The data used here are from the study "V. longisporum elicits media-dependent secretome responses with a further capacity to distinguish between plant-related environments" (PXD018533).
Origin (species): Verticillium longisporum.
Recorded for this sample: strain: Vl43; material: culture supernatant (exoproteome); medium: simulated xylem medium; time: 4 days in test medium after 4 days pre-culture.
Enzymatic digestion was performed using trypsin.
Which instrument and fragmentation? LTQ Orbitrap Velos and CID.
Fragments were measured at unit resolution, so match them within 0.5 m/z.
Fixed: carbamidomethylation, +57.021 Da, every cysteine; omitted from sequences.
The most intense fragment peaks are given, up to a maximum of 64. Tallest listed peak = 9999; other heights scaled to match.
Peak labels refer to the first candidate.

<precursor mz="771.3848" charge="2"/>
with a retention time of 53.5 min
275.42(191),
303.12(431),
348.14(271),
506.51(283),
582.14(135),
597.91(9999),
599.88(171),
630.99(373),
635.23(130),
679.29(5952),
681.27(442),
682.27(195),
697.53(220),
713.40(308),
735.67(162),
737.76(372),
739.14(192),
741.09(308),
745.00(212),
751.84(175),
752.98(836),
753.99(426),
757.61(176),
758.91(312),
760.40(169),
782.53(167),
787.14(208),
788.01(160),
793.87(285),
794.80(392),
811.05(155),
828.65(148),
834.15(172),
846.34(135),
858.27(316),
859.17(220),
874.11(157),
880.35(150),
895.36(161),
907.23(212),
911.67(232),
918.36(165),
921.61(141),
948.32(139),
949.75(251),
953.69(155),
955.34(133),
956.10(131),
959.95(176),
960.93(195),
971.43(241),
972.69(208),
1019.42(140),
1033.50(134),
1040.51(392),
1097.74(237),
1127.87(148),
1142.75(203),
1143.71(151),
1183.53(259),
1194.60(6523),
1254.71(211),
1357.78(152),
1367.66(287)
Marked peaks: 506.51 -> y4, 1040.51 -> y8, 1194.60 -> y10, 597.91 -> y10^2, 679.29 -> y11^2, 348.14 -> b3, 907.23 -> b8, 1183.53 -> b10, 1254.71 -> b11, 1367.66 -> b12
Interpretation: ALYPGEEFEFALR
Posterior probability: 99%
PTMs: none
Precursor error: -0.7 ppm
Explained intensity: 67%
Bond coverage: 8 of 12
Precursor neutral mass: 1540.755 Da
Peptide ends: one end was not made by the enzyme